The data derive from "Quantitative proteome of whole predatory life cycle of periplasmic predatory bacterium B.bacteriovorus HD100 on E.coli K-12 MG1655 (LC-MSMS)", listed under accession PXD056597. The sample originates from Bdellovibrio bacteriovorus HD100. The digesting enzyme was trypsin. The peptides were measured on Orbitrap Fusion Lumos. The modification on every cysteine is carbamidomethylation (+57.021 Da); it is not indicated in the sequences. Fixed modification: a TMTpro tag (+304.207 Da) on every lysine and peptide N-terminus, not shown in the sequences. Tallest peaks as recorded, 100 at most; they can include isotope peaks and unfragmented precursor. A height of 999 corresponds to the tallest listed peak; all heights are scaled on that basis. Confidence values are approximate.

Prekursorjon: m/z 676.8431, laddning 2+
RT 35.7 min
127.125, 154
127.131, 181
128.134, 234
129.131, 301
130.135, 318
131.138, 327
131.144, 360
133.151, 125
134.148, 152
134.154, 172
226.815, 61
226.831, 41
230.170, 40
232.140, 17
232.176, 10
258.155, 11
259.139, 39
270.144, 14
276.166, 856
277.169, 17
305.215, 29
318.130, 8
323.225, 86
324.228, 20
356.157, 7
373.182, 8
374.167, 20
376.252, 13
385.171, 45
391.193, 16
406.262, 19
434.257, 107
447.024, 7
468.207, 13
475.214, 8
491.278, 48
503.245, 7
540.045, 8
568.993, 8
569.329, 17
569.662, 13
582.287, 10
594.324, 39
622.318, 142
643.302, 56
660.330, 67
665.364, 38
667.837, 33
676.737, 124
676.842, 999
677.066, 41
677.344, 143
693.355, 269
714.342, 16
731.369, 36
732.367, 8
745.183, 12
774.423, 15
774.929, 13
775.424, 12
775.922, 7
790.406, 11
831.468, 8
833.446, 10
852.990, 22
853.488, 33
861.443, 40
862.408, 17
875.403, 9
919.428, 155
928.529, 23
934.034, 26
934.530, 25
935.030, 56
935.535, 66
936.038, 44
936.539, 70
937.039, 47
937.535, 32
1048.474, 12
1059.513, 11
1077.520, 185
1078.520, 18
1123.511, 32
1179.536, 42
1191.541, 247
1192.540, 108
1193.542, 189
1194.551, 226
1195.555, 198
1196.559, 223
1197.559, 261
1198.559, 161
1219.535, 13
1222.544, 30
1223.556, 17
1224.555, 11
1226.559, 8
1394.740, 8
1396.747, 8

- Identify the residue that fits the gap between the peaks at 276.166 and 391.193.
  A gap of 115.027 fits aspartate (D), residue mass 115.027.

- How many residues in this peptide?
  A total of 10 residues.

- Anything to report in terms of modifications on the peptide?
  No modifications to list.

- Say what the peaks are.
  y2 276.166, y3 391.193, y6 660.330, y7 731.369, y8 862.408, y9 919.428, b1 434.257, b2 491.278, b3 622.318, b4 693.355, b5 790.406, b6 861.443, b8 1077.520, y2-H2O 258.155, y2-NH3 259.139, y3-H2O 373.182, y3-NH3 374.167, y4-NH3 475.214, y6-NH3 643.302, y7-NH3 714.342, b8-H2O 1059.513, a1 406.262, a3 594.324, a4 665.364, a6 833.446, prec-H2O^2 667.837, prec^2 676.842, internal-PAT 270.144, internal-TDT 318.130, internal-PATD 385.171, tag ion 305.215, reporter 127.125, reporter 127.131, reporter 128.134, reporter 129.131, reporter 130.135, reporter 131.138, reporter 131.144, reporter 133.151, reporter 134.148, reporter 134.154, y2 isotope 277.169, prec^2 isotope 677.344, y7 isotope 732.367, b8 isotope 1078.520

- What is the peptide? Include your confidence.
  #1 EGMAPATDTR (firm)

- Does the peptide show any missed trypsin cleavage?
  Count: 0.